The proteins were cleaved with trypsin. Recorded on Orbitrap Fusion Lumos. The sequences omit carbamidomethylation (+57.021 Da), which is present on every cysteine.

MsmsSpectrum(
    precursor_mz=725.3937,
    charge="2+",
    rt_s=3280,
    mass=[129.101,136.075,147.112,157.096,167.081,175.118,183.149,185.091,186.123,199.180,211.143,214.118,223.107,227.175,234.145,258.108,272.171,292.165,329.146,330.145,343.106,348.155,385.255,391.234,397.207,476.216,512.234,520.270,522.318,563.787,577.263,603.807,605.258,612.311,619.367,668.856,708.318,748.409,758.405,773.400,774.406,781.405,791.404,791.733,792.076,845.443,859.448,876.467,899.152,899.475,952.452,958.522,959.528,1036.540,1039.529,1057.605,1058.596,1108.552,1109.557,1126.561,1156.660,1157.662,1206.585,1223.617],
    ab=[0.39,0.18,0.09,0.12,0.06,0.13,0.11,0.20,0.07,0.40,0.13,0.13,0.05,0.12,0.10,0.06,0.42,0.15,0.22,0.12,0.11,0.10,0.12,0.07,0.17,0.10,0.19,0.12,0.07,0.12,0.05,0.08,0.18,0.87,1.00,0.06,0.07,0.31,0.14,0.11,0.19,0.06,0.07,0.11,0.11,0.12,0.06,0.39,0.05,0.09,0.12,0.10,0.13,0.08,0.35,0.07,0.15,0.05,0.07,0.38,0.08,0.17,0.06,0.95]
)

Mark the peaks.
* 175.12 = y1
* 272.17 = y2
* 385.26 = y3
* 522.32 = y4
* 619.37 = y5
* 748.41 = y6
* 876.47 = y7
* 1039.53 = y8
* 520.27 = y8(2+)
* 1126.56 = y9
* 563.79 = y9(2+)
* 1223.62 = y10
* 612.31 = y10(2+)
* 668.86 = y11(2+)
* 227.18 = b2
* 859.45 = y7-17
* 1108.55 = y9-18
* 1206.59 = y10-17
* 199.18 = a2
* 157.10 = internal-PS-28
* 167.08 = internal-PS-18
* 183.15 = internal-LP-28
* 185.09 = internal-PS
* 211.14 = internal-LP
* 258.11 = internal-QE
* 330.15 = internal-PSY-18
* 348.16 = internal-PSY
* 476.22 = internal-PSYQ
* 605.26 = internal-PSYQE
* 136.08 = immonium Y
* 1109.56 = y9-18 iso1

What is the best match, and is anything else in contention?
* ILPSYQEPHLPR | 0.99

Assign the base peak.
The ion y5 gives the peak at m/z 619.367; it corresponds to the last 5 residues (PHLPR), charge 1+.

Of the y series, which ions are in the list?
y1, y2, y3, y4, y5, y6, y7, y8, y9, y10 and y11.

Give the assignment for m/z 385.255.
Assignment for m/z 385.255: y3, i.e. the last 3 residues (LPR), charge 1+.